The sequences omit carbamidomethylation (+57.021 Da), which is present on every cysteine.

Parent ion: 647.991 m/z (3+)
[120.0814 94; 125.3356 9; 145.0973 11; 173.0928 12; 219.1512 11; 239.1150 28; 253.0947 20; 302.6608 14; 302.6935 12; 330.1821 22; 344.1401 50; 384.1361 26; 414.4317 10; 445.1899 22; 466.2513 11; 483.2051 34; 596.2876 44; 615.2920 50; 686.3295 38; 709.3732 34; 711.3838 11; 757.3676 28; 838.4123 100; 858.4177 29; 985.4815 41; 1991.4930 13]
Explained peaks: {"y3+ +HGM": 344.14, "y4+ +T": 445.19, "y6+ +GI": 615.29, "y7+ +A": 686.33, "y8+ +A": 757.37, "y9+ +T": 858.42, "b2+ +DH": 253.09, "b3+ +M": 384.14, "b4+ +V": 483.21, "b5+ +L": 596.29, "b6+ +L": 709.37, "b7+ +E": 838.41, "b8+ +F": 985.48, "int. TA-CO": 145.10, "int. TA": 173.09, "int. TH": 239.12, "imm F": 120.08}
Peptide matches: {"DHMVLLEFVTAAGITHGM": "high"}
Modified residues: none | Elemental formula: C86H136N22O25S2 | Explained intensity: 85% | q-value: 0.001 | Protein: Green fluorescent protein (GFP, P42212) | Residues: 216-233 | Taxon: Aequorea victoria | Measured neutral mass: 1940.951 Da | Peptide ends: one end was not made by the enzyme | Residues whose order the peaks leave open: D1-H2, G13-I14, H16-M18

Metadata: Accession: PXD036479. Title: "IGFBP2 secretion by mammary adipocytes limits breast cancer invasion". The sample under study is from Homo sapiens. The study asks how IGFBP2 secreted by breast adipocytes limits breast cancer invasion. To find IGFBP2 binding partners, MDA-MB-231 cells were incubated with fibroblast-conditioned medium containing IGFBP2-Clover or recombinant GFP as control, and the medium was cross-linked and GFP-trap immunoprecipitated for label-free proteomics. Conditions of this sample: material: conditioned medium; extract: GFP-trap immunoprecipitation after DTBP cross-linking. The protease here was trypsin. For these measurements the instrument was Q Exactive HF and fragmentation was done by HCD.